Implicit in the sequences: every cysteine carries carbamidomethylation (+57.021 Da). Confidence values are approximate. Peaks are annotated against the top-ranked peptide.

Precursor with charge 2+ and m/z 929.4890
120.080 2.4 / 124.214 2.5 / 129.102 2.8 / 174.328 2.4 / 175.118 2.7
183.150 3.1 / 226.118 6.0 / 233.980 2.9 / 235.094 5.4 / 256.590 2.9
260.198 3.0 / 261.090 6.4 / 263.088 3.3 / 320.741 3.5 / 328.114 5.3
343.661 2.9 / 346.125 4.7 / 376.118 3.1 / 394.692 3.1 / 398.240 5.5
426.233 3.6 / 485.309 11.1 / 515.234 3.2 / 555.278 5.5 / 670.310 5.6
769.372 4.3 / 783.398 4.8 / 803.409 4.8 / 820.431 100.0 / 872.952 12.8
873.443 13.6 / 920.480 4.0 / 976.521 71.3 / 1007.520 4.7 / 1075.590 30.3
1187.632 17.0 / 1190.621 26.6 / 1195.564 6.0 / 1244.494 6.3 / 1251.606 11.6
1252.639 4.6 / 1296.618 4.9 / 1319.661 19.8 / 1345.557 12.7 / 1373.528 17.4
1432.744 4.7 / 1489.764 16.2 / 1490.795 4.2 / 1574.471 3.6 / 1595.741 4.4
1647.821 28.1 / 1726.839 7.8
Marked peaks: 175.118 y1 +R | 820.431 y7 | 976.521 y9 +GV | 1075.590 y10 +V | 1190.621 y11 +D | 1319.661 y12 +E | 1432.744 y13 +L | 1489.764 y14 +G | 1647.821 y16 +GT | 872.952 y17(2+) +P | 426.233 b5 | 783.398 b8 +LED | 803.409 y7-NH3 | 183.150 a2 | 398.240 a5 | 920.480 precursor-H2O(2+) | 555.278 int PGTGLE
Top hit: LPGTGLEDVGVPGQSYLR (99%)
Modifications: none | Calculated mass: 1856.9632 Da | Precursor mass error: +0.1 ppm | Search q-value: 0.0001 | Species: Trichoplusia ni | Precursor neutral mass: 1856.963 Da

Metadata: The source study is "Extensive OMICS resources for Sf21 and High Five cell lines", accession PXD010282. Species in the dataset: Spodoptera frugiperda and Trichoplusia ni. Recorded for this sample: strain: High Five; material: cells; extract: tryptic peptides, high pH reversed-phase prefractionated; method: MaxQuant Andromeda peak list, HCD FTMS. enzyme=trypsin. Multiply charged fragments may be listed at their singly charged m/z, since the data were charge-deconvoluted.